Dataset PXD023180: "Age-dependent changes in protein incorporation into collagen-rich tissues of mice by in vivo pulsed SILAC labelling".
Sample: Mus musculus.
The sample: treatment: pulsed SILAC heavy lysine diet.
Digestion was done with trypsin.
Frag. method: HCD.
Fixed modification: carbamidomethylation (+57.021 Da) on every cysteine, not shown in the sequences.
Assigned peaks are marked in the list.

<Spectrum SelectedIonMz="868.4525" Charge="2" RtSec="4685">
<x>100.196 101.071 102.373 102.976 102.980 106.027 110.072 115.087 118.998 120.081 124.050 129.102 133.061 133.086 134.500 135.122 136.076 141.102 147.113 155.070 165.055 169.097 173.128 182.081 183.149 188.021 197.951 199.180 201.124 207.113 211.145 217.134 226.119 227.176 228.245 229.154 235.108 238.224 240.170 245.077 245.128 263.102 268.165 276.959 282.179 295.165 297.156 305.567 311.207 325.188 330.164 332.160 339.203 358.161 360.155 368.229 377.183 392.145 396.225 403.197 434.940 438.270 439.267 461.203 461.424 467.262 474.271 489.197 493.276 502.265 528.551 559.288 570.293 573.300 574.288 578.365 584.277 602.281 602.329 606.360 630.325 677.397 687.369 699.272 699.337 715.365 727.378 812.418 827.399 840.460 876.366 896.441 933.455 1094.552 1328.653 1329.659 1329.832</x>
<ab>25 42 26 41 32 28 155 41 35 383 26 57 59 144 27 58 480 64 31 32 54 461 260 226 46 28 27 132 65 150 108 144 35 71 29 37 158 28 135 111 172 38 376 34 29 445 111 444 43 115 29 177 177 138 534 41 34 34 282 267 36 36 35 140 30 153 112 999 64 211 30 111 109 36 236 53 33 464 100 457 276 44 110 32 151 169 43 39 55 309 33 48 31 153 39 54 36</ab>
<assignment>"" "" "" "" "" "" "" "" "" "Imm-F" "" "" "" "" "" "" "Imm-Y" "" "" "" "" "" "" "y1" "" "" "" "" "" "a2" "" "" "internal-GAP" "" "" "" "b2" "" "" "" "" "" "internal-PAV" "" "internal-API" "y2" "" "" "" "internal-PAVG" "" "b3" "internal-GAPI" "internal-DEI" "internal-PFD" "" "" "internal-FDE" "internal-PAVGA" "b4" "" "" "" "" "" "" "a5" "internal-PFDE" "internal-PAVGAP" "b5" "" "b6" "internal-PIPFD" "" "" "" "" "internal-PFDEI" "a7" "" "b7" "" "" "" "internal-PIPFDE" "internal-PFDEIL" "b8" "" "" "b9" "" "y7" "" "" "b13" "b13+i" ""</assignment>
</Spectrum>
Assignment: AYPAVGAPIPFDEILY
Match probability: 99%
Also possible: none
Molecular formula: C85H122N16O23; Mass error: +2.1 ppm; Intensity explained: 57%; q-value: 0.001; Source protein: Collagen alpha-1(X) chain (Col10a1, Q05306); Specificity: one end was not made by the enzyme; Stretches of unproven order: A1-Y2, P10-E13